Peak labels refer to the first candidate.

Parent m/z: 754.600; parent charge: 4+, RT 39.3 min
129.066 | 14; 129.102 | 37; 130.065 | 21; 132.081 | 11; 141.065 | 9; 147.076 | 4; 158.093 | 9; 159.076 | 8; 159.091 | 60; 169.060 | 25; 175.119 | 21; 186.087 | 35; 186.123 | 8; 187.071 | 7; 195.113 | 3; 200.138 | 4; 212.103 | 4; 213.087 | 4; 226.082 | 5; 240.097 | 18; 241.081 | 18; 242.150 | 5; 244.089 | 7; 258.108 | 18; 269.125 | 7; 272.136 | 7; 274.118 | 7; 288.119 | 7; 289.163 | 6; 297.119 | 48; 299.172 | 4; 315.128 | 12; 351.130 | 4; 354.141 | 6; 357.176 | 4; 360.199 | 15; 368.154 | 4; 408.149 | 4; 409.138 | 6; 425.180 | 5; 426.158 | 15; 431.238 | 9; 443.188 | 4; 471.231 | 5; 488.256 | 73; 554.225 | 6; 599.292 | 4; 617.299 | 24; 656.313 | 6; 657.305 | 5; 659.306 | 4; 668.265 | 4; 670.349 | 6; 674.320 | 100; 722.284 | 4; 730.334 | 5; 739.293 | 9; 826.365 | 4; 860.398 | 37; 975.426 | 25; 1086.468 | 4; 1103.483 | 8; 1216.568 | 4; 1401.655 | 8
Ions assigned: 129.07 int GA; 158.09 y1-17; 159.08 a2; 159.09 Imm-W; 169.06 b2-18; 175.12 y1; 186.09 int GQ; 186.12 int GK; 187.07 b2; 200.14 int AK; 240.10 int QE-18; 242.15 int QL; 258.11 int QE; 272.14 y2-17; 289.16 y2; 297.12 b3-18; 299.17 int GQL; 315.13 b3; 357.18 int LQD; 360.20 y3; 426.16 b4-18; 431.24 y4; 443.19 int GQEQ; 471.23 y5-17; 488.26 y5; 554.23 b5-18; 599.29 y6-18; 617.30 y6; 656.31 y7-18; 668.27 b6-18; 674.32 y7; 739.29 b7-18; 860.40 y8; 975.43 y9; 1103.48 y10; 1216.57 y11; 1401.66 y13
Peptide call: EGQEQNASGKEQEAKGQLQDWGEGAANR (confidence 0.99)
Calculated mass: 3014.3714 Da | Matched intensity: 76% | Precursor neutral mass: 3014.371 Da | Stretches of unproven order: E1-G2, E4-K15, G16-Q17

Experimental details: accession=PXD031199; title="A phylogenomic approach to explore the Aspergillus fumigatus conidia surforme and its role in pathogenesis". The sample: material: conidial surface peptides (trypsin shaving); medium: potato dextrose agar. Digestion enzyme: trypsin. The measurements were made on Q Exactive HF.